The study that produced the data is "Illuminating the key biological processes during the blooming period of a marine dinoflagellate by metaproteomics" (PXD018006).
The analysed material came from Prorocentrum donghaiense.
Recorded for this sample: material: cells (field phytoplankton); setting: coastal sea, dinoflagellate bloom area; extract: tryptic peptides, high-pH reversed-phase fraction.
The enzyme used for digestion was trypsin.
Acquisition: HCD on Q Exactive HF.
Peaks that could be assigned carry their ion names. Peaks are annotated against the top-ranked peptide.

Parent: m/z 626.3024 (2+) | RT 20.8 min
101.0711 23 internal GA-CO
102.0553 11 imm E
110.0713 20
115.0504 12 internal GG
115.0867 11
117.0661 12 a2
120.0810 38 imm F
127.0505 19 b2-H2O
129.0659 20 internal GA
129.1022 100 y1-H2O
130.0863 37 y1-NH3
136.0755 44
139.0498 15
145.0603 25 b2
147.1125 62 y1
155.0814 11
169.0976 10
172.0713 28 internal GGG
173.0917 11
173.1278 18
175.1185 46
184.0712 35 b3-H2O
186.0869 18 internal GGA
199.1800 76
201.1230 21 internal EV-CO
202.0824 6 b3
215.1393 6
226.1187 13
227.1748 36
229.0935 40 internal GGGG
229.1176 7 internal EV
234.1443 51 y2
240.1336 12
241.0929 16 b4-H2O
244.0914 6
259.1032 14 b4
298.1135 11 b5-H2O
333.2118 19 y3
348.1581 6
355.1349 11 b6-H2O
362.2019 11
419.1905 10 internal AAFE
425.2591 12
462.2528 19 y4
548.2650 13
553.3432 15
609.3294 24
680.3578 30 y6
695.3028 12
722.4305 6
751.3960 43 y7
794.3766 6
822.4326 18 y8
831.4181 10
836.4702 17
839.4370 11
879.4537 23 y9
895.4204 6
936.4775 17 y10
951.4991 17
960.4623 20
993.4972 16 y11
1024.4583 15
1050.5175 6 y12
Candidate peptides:
* GSGGGGGAAAFEVSK	high
Modifications: none
Monoisotopic mass: 1250.5891 Da
Explained intensity: 60%
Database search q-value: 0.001
Neutral mass: 1250.590 Da
Order not shown by the fragments: G1-S2, A10-F11